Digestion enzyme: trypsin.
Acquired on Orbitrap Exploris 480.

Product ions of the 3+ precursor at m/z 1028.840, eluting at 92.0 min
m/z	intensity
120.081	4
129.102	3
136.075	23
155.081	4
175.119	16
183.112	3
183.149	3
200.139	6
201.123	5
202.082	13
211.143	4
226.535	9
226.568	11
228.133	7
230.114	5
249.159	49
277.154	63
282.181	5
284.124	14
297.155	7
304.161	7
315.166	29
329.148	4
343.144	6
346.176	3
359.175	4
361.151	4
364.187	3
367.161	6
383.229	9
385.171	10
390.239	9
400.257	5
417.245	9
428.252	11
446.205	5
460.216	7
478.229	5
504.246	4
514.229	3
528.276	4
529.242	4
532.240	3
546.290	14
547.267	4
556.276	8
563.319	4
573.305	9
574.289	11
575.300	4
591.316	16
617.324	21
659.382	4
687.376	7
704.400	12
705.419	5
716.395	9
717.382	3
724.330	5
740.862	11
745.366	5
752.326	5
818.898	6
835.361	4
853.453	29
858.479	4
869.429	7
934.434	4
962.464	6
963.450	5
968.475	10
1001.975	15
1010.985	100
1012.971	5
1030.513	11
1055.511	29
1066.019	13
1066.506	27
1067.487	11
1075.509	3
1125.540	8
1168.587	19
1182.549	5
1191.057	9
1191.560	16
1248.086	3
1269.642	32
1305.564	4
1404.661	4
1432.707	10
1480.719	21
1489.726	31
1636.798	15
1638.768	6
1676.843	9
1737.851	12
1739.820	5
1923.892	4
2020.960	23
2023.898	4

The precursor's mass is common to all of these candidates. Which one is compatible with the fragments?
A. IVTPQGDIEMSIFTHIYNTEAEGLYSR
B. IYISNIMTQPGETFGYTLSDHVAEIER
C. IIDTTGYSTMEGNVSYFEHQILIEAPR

IYISNIMTQPGETFGYTLSDHVAEIER, choice B.

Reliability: 99%
Peak assignments:
m/z 175.119: y1
m/z 304.161: y2
m/z 417.245: y3
m/z 546.290: y4
m/z 617.324: y5
m/z 716.395: y6
m/z 853.453: y7
m/z 968.475: y8
m/z 1055.511: y9
m/z 1168.587: y10
m/z 1269.642: y11
m/z 1432.707: y12
m/z 1489.726: y13
m/z 745.366: y13++
m/z 1636.798: y14
m/z 818.898: y14++
m/z 1737.851: y15
m/z 869.429: y15++
m/z 1923.892: y17
m/z 962.464: y17++
m/z 2020.960: y18
m/z 1010.985: y18++
m/z 1125.540: y20++
m/z 1191.057: y21++
m/z 1404.661: y25++
m/z 277.154: b2
m/z 390.239: b3
m/z 591.316: b5
m/z 704.400: b6
m/z 528.276: y4-H2O
m/z 1001.975: y18-H2O++
m/z 1066.019: y19-H2O++
m/z 1066.506: y19-NH3++
m/z 1182.549: y21-NH3++
m/z 573.305: b5-H2O
m/z 574.289: b5-NH3
m/z 687.376: b6-NH3
m/z 249.159: a2
m/z 563.319: a5
m/z 155.081: internal-PG
m/z 183.112: internal-IS-H2O
m/z 200.139: internal-NI-CO
m/z 201.123: internal-IS
m/z 202.082: internal-SN
m/z 228.133: internal-NI
m/z 230.114: internal-TQ
m/z 284.124: internal-PGE
m/z 297.155: internal-ISN-H2O
m/z 315.166: internal-ISN
m/z 343.144: internal-MTQ-H2O
m/z 346.176: internal-YIS-H2O
m/z 359.175: internal-NIM
m/z 361.151: internal-MTQ
m/z 364.187: internal-YIS
m/z 385.171: internal-PGET
m/z 428.252: internal-ISNI
m/z 446.205: internal-SNIM
m/z 478.229: internal-YISN
m/z 532.240: internal-PGETF
m/z 120.081: immonium F
m/z 136.075: immonium Y
m/z 1191.560: y21++ isotope